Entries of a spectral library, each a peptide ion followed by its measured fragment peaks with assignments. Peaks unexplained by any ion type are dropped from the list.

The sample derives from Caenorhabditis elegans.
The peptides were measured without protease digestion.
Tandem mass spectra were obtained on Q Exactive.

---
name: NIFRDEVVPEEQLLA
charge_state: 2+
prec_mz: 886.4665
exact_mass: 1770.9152
productMz: [200.14,203.14,227.10,227.17,228.13,242.15,355.23,356.14,426.27,444.28,484.20,513.29,597.28,710.37,775.37,799.41,874.43,945.51,973.50,1199.61,1328.64,1456.70,1569.77]
y: [1.3,1.4,3.8,2.9,3.3,2.3,2.6,5.9,2.7,2.7,22.1,1.6,9.6,8.3,1.2,15.7,6.3,6.8,100.0,1.4,6.5,13.9,18.8]
ion: ["a2","y2","int(PE)","int(LL)","b2","int(QL)","int(QLL)","int(PEE)","y4-H2O","y4","int(PEEQ)","b4-H2O","int(PEEQL)","int(PEEQLL)","b6","y7","b7","a8","b8","b10","b11","b12","b13"]
ID confidence: 0.99

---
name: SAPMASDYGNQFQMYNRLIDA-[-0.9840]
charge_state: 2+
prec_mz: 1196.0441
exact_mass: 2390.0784
productMz: [201.10,229.10,256.13,300.13,369.16,387.17,440.19,458.20,502.19,586.36,660.26,665.25,700.40,823.32,863.47,958.92,994.51,1117.00,1187.52,1269.64,1397.67,1511.72,1551.71,1568.76,1731.82,1915.87,1933.87,2004.87,2074.91,2215.98,2233.01]
y: [2.3,5.4,5.4,8.1,4.6,5.8,3.8,5.2,11.2,4.3,2.6,3.3,8.4,2.3,14.4,6.4,12.5,4.6,4.6,8.7,7.4,5.6,3.3,15.4,7.8,2.2,12.0,10.8,3.8,36.2,100.0]
ion: ["int(PM-CO)","int(PM)","b3","int(APM)","b4-H2O","b4","b5-H2O","b5","int(PMASD)","y5","b7","int(PMASDY)","y6","b8","y7","y16-NH3++","y8","y19++","precursor-NH3++","y10","y11","y12","y13-NH3","y13","y14","y16-H2O","y16","y17","b18","y19-NH3","y19"]
ID confidence: 0.99